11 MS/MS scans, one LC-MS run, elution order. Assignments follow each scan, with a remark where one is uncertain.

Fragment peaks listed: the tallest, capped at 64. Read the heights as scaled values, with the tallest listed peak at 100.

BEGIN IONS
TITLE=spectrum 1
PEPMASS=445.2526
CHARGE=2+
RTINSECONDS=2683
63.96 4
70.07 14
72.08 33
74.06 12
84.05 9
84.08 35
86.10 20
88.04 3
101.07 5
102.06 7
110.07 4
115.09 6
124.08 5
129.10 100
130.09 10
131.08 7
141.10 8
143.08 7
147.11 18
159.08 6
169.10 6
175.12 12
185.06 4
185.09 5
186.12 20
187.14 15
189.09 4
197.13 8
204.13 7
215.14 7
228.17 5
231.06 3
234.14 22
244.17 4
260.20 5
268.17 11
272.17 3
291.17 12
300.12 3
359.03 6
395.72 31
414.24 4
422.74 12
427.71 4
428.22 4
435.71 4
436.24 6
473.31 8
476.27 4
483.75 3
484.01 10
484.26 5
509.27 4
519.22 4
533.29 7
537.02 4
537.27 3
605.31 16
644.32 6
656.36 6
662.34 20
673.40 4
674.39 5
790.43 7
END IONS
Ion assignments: 72.08 = immonium V, 84.05 = immonium E-H2O, 84.08 = immonium K-NH3, 86.10 = immonium L/I, 102.06 = immonium E, 129.10 = y1-H2O, 130.09 = y1-NH3, 147.11 = y1, 228.17 = b2, 234.14 = y2, 395.72 = y6++, 414.24 = b3, 476.27 = y4, 644.32 = y5-H2O, 656.36 = b5, 662.34 = y5, 790.43 = y6
Peptide matches: {"VKE[+57.0215]LESK": "60%", "VKELE[+57.0215]SK": "5%", "VK[+57.0215]ELESK": "5%"}
Same sequence; the site is what is uncertain.

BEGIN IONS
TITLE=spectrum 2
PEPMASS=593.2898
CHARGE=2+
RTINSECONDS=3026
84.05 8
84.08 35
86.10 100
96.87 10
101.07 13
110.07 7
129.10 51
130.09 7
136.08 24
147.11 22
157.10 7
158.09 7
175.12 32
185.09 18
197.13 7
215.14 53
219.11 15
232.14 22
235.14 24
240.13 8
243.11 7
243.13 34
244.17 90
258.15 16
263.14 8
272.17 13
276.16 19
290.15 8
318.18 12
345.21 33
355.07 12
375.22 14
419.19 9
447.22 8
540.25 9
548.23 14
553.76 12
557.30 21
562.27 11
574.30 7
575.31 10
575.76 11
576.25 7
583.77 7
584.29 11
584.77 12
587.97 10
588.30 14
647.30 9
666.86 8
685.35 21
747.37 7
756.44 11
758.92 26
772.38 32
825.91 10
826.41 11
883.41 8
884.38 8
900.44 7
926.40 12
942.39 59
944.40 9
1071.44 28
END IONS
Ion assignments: 84.05 = immonium Q-NH3, 84.08 = immonium K-NH3, 101.07 = immonium Q, 129.10 = y1-H2O, 130.09 = y1-NH3, 147.11 = y1, 157.10 = a2, 185.09 = b2, 258.15 = a3, 345.21 = y3, 557.30 = y5, 584.29 = p-H2O++, 685.35 = y7, 772.38 = y8, 883.41 = y9-NH3, 900.44 = y9
Peptide matches: {"[+26.0157]-TGTQSGAPDPTK": "80%"}

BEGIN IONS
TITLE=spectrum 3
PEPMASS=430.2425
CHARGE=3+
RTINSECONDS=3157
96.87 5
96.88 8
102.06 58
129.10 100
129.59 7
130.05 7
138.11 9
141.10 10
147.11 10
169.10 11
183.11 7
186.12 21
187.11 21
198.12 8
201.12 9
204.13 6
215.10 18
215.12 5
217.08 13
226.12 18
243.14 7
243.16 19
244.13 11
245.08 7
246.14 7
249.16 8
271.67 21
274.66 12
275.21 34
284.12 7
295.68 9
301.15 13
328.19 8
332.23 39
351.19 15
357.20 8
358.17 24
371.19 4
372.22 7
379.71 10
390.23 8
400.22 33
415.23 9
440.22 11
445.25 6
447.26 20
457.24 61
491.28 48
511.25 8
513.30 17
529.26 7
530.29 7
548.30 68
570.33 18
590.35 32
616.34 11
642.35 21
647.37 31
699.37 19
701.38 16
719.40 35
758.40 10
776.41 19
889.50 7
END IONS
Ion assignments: 102.06 = immonium E, 129.10 = y1-H2O, 147.11 = y1, 169.10 = b2-NH3, 186.12 = b2, 215.12 = y3-H2O++, 274.66 = y4++, 284.12 = b3-NH3, 301.15 = b3, 328.19 = internal DVI, 332.23 = y2, 372.22 = a4, 379.71 = y6-H2O++, 400.22 = b4, 445.25 = y7++, 447.26 = y3, 513.30 = b5, 530.29 = y4-H2O, 548.30 = y4, 616.34 = y10++, 642.35 = b6, 647.37 = y5, 758.40 = y6-H2O, 776.41 = y6, 889.50 = y7
Peptide matches: {"GKDVIEVTDK[+57.0215]K": "25%", "GKDVIE[+57.0215]VTDKK": "20%", "GKDVIEVTD[+57.0215]KK": "15%", "GKDVIEVTDKK[+57.0215]": "10%"}
Same sequence; the site is what is uncertain.

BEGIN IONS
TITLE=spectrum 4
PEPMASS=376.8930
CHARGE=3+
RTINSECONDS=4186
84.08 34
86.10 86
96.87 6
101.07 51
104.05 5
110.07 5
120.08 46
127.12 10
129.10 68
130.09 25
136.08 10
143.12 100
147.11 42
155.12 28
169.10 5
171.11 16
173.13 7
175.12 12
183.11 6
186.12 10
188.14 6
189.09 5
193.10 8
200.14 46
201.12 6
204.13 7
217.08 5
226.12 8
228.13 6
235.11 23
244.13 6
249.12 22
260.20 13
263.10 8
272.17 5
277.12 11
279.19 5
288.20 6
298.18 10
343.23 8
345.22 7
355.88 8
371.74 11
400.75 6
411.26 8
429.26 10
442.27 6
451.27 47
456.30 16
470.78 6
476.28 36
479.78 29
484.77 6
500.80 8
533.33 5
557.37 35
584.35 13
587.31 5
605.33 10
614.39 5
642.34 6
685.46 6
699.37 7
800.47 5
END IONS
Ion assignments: none made
Peptide matches: not identified

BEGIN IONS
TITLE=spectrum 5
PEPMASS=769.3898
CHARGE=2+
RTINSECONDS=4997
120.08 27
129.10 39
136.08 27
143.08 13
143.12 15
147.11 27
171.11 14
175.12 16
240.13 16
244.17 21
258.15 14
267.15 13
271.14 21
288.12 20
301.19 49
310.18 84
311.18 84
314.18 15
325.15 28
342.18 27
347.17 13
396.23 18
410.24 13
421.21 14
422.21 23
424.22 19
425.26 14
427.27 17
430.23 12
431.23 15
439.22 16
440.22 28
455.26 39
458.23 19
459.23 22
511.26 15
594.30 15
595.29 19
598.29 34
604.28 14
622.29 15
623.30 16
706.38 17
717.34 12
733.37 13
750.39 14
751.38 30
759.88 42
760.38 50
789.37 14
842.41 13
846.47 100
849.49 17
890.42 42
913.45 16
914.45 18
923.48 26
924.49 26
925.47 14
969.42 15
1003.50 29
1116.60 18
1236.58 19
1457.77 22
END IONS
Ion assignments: 120.08 = immonium F, 129.10 = y1-H2O, 136.08 = immonium Y, 147.11 = y1, 347.17 = b3, 842.41 = y8, 913.45 = y9, 914.45 = y9 M+1
Peptide matches: {"QFAYLASQHGQASK picked at isotope +2": "35%"}

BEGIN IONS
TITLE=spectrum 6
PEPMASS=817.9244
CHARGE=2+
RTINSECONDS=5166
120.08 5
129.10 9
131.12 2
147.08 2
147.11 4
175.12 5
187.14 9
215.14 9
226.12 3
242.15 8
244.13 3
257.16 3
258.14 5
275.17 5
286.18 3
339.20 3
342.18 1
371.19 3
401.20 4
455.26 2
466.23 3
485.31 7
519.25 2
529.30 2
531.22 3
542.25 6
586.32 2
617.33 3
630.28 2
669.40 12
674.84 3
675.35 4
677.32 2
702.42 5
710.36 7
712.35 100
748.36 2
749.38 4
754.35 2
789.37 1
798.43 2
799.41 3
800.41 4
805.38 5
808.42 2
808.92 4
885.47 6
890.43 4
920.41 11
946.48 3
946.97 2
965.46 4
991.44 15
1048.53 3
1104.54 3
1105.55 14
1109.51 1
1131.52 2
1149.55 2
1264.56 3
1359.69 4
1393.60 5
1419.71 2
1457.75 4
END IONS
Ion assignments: 129.10 = y1-H2O, 147.11 = y1, 187.14 = a2, 215.14 = b2, 257.16 = y2-H2O, 258.14 = y2-NH3, 275.17 = y2, 286.18 = b3, 339.20 = internal PIQ, 401.20 = b4, 485.31 = y4, 529.30 = b5, 586.32 = b6, 617.33 = y11++, 669.40 = y6, 674.84 = y12++, 675.35 = y12++ M+1, 710.36 = y13++, 749.38 = b7, 798.43 = y7, 808.42 = p-H2O++, 808.92 = p-NH3++, 885.47 = y8, 965.46 = b9, 1048.53 = y9, 1105.55 = y10, 1131.52 = b11-H2O, 1149.55 = b11, 1359.69 = b13, 1419.71 = y13
Peptide matches: {"TLADKGYSEPSPIQK picked at isotope +1": "99%"}
Cleavages seen: 11 of 14; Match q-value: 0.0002

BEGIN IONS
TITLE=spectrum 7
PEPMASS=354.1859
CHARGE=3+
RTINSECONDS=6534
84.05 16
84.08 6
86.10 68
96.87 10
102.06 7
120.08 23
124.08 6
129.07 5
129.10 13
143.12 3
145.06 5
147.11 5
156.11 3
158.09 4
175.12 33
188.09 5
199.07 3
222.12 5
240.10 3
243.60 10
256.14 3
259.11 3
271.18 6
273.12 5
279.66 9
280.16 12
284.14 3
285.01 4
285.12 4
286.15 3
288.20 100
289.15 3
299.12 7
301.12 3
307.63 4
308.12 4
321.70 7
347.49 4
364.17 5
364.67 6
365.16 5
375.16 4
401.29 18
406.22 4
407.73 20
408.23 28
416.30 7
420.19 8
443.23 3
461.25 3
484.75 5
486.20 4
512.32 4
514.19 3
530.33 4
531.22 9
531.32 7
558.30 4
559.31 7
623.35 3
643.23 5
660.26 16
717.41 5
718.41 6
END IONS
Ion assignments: 84.05 = immonium E-H2O, 86.10 = immonium L/I, 102.06 = immonium E, 158.09 = y1-NH3, 175.12 = y1, 271.18 = y2-NH3, 288.20 = y2, 401.29 = y3, 512.32 = y4-H2O, 514.19 = b4-NH3, 530.33 = y4, 531.22 = b4, 643.23 = b5-NH3, 660.26 = b5
Peptide matches: {"QWSEEILR": "98%"}
Cleavages seen: 4 of 7; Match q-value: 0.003

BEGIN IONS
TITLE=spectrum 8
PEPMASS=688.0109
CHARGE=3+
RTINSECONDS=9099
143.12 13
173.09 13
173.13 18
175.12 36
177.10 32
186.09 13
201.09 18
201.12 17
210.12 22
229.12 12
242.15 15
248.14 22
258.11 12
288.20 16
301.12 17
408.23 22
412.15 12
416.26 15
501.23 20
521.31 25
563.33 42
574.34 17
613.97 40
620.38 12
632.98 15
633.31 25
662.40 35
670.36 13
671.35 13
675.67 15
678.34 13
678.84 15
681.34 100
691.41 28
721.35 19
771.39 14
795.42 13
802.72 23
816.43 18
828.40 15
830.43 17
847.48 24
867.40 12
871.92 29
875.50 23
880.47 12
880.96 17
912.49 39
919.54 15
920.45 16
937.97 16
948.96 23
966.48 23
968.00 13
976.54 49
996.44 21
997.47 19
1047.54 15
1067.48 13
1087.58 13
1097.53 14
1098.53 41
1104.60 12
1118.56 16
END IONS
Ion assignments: 175.12 = y1, 186.09 = b2, 258.11 = internal AEG, 301.12 = b3, 412.15 = b4-NH3, 416.26 = y3, 563.33 = y4, 662.40 = y5, 681.34 = p-H2O+++, 816.43 = y14++, 847.48 = y7, 867.40 = b8-NH3, 880.47 = y15++, 937.97 = y16++, 966.48 = y17++, 996.44 = b9-NH3, 1047.54 = y9, 1067.48 = b10-NH3
Peptide matches: {"QGDQADRIEAEGQVFLQR picked at isotope +2": "98%"}
Cleavages seen: 10 of 17; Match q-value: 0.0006

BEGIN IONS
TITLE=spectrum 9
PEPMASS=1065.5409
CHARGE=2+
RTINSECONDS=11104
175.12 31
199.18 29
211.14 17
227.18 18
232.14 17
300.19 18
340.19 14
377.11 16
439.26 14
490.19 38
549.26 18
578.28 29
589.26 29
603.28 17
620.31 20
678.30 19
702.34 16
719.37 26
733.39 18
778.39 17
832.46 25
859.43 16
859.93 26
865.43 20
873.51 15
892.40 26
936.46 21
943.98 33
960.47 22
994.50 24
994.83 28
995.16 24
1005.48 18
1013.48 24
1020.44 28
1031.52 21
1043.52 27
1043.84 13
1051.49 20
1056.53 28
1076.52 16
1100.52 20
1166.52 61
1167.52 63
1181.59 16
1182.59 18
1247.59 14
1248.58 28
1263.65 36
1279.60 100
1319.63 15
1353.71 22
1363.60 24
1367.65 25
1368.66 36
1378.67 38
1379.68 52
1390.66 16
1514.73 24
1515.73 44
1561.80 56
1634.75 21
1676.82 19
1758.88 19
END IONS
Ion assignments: 175.12 = y1, 232.14 = y2, 702.34 = b6-NH3, 719.37 = b6, 832.46 = b7, 1076.52 = b9
Peptide matches: {"YLRGQTIEDERC[+57.0215]YIVGR picked at isotope +2": "30%", "SVLAPSIAAAFSPGQMPEAQ[+0.9840]R picked at isotope +1": "20%", "SVLAPSIAAAFSPGQ[+0.9840]MPEAQR picked at isotope +1": "15%", "SVLAPSIAAAFSPGQMPEAQR picked at isotope +2": "5%"}

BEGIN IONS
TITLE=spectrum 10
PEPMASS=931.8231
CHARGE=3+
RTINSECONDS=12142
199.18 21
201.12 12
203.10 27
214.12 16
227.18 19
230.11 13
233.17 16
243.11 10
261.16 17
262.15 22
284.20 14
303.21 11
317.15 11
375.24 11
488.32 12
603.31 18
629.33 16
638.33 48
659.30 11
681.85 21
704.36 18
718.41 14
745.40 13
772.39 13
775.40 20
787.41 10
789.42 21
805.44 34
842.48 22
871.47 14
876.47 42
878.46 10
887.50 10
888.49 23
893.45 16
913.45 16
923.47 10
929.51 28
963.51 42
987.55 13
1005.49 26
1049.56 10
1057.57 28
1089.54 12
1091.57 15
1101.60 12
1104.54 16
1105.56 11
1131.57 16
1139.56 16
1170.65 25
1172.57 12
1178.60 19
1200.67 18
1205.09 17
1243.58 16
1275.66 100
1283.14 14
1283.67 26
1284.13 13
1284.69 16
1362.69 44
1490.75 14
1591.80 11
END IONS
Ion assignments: 199.18 = internal LL-CO, 201.12 = internal VT, 214.12 = internal VN, 227.18 = internal LL, 230.11 = internal TQ, 233.17 = a2, 261.16 = b2, 262.15 = y2, 317.15 = internal TQS, 375.24 = y3, 488.32 = y4, 629.33 = y12-H2O++, 638.33 = y12++, 659.30 = b6-NH3, 681.85 = y13++, 718.41 = y6, 772.39 = b7-NH3, 789.42 = b7, 805.44 = y7, 888.49 = b8, 963.51 = y9, 987.55 = b9, 1049.56 = y20-H2O++, 1091.57 = y10, 1101.60 = b10, 1178.60 = y11, 1200.67 = b11, 1275.66 = y12, 1284.69 = b12-NH3, 1362.69 = y13, 1490.75 = y14, 1591.80 = y15
Peptide matches: {"LFTAENLVVNVTQSPSQSASTELLSR picked at isotope +2": "99%"}
Cleavages seen: 17 of 25; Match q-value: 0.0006

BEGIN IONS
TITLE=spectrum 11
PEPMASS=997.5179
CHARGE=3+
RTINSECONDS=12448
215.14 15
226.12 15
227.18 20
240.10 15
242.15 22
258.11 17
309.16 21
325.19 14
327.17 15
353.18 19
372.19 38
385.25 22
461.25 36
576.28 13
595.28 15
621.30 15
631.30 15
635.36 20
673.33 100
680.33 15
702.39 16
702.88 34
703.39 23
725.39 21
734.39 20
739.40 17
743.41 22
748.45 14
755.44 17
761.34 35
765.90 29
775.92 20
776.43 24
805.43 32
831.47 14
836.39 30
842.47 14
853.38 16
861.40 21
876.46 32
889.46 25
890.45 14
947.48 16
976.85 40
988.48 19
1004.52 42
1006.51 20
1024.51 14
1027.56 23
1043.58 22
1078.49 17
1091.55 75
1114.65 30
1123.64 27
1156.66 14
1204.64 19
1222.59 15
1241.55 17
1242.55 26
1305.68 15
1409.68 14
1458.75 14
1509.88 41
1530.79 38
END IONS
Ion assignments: 215.14 = b2, 309.16 = internal PQT-H2O, 327.17 = internal PQT, 621.30 = y5, 734.39 = y6, 765.90 = y15++, 805.43 = y7, 842.47 = b9-H2O, 876.46 = y8, 1004.52 = y10, 1027.56 = y11-CH4SO, 1091.55 = y11, 1204.64 = y12, 1305.68 = y13, 1458.75 = b16, 1530.79 = y15
Peptide matches: {"TLTSASTVVGGLDANAPQTISGAAALM[+15.9949]DALR picked at isotope +2": "90%"}
Cleavages seen: 10 of 30; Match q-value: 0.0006

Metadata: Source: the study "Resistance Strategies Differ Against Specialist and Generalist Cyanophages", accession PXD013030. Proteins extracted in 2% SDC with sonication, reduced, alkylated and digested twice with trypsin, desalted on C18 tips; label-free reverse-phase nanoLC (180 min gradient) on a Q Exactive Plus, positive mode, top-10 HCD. Sample conditions: organism: Synechococcus; treatment: cyanophage infection. The proteins were cleaved with trypsin. Fragmentation was done with HCD.